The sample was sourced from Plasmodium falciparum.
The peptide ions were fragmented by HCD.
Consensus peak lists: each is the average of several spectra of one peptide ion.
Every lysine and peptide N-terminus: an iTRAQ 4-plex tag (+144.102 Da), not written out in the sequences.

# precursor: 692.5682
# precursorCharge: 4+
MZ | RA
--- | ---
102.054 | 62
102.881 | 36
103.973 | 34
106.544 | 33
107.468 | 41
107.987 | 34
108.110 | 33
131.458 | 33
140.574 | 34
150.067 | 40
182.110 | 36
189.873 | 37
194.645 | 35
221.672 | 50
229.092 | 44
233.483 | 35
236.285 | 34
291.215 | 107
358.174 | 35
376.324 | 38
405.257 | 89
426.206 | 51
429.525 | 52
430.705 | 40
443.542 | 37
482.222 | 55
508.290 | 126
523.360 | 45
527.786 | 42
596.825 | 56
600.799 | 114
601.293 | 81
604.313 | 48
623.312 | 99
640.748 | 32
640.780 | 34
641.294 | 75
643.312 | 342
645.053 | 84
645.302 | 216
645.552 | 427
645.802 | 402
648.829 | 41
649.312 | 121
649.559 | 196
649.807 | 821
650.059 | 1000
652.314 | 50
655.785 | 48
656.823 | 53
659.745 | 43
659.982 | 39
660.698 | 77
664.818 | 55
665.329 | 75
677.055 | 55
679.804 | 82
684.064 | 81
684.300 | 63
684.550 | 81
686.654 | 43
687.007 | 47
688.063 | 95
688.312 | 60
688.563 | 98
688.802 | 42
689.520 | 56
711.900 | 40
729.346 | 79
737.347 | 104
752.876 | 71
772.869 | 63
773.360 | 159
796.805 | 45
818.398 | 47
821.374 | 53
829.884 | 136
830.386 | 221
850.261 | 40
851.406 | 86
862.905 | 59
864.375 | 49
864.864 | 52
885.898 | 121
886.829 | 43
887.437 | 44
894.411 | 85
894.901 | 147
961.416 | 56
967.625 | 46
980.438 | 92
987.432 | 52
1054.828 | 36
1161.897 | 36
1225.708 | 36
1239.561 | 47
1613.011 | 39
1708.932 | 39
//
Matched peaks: 291.215 [y1+]; 600.799 [y7++]; 664.818 [y8++]; 443.542 [y8+++]; 729.346 [y9++]; 772.869 [y10++]; 829.884 [y11++]; 894.411 [y12++]; 508.290 [b3+]; 623.312 [b4+]; 737.347 [b5+]; 851.406 [b6+]; 980.438 [b7+]; 821.374 [y11-NH3++]; 885.898 [y12-NH3++]; 688.063 [precursor-H2O++++]; 688.312 [precursor-NH3++++]; 102.054 [Imm-E]; 601.293 [y7++ iso1]; 665.329 [y8++ iso1]; 688.563 [precursor-NH3++++ iso1]; 688.802 [precursor-NH3++++ iso2]; 830.386 [y11++ iso1]; 894.901 [y12++ iso1]
Top candidate: SYLDNNEENSEQM(+15.99)NDNM(+15.99)KK
Estimated confidence: 0.99
Modifications: oxidation on M13 and oxidation on M17
Elemental formula: C103[13C]9H179N30[15N]3O44S2
Monoisotopic mass: 2766.2438 Da
Order taken from the database: S1-L3, M13-K18